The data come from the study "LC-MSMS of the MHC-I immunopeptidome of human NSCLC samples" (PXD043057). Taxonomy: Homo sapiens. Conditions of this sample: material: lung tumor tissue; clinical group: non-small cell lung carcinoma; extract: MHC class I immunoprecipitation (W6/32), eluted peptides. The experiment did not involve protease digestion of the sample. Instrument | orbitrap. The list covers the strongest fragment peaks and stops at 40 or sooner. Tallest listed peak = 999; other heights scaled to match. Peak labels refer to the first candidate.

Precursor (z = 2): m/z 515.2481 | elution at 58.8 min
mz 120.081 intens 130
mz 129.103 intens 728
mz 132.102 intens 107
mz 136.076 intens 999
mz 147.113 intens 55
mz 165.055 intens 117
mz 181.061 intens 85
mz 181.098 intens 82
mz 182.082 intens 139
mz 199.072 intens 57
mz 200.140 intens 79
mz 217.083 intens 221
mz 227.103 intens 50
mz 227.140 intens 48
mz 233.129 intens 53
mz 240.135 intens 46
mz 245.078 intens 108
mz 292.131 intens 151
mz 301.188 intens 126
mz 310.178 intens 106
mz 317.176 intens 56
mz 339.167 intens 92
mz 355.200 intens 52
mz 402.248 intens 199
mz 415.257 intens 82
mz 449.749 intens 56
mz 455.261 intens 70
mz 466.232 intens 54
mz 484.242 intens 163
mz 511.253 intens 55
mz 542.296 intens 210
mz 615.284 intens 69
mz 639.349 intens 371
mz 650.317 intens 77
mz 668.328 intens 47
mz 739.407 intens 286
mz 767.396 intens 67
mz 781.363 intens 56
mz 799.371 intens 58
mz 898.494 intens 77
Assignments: {"y1 +Y": 182.082, "y2 +K": 310.178, "b2 +DE": 245.078, "a2": 217.083, "Imm-Y": 136.076}
Peptide call: DEYQLAKY, 0.55
Precursor neutral mass: 1028.482 Da